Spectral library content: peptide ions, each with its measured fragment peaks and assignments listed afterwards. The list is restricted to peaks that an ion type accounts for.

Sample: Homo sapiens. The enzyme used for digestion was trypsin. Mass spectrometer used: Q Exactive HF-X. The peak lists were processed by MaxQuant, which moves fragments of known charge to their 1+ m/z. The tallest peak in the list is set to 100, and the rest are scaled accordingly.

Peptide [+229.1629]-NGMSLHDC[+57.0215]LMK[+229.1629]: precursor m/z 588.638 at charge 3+
110.071 : 100 Imm-H
230.171 : 77 intact tag
253.094 : 12 internal HD
344.214 : 5 b_1
376.277 : 30 y_1
401.236 : 7 b_2
507.317 : 23 y_2
532.276 : 14 b_3
591.313 : 6 a_4
601.298 : 6 b_4-H2O
619.309 : 38 b_4
620.402 : 9 y_3
704.398 : 13 a_5
714.382 : 5 b_5-H2O
732.392 : 24 b_5
780.433 : 11 y_4
869.452 : 7 b_6
895.460 : 13 y_5
984.479 : 20 b_7
1032.519 : 5 y_6
1116.515 : 7 a_8
1144.511 : 6 b_8
Match confidence: very high, 99%

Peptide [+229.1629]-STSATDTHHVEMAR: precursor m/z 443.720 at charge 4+
102.055 : 5 Imm-E
110.072 : 100 Imm-H
112.087 : 6 Imm-R-NH3
158.093 : 12 y_1-NH3
175.120 : 53 y_1
209.140 : 5 internal HV-CO
211.120 : 4 internal TH-CO
217.083 : 5 internal TD
229.130 : 4 y_2-NH3
230.171 : 35 intact tag
237.135 : 5 internal HV
239.115 : 9 internal TH
275.126 : 5 internal HH
289.208 : 4 a_1
317.203 : 15 b_1
354.142 : 4 internal DTH
377.198 : 11 y_3
390.257 : 6 a_2
400.241 : 9 b_2-H2O
418.251 : 21 b_2
477.289 : 11 a_3
487.273 : 21 b_3-H2O
505.284 : 32 b_3
506.240 : 17 y_4
548.326 : 4 a_4
576.320 : 9 b_4
605.310 : 31 y_5
742.370 : 55 y_6
879.428 : 14 y_7
980.476 : 7 y_8
1196.548 : 4 y_10
Match confidence: very high, 99%

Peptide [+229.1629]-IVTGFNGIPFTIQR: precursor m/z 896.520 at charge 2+
101.071 : 3 Imm-Q
120.081 : 8 Imm-F
175.119 : 12 y_1
230.171 : 100 intact tag
286.152 : 4 y_2-NH3
315.260 : 17 a_1
343.255 : 31 b_1
442.324 : 9 b_2
543.372 : 3 b_3
600.393 : 3 b_4
761.432 : 6 y_6
918.527 : 3 b_7
1031.612 : 5 b_8
Match confidence: very high, 99%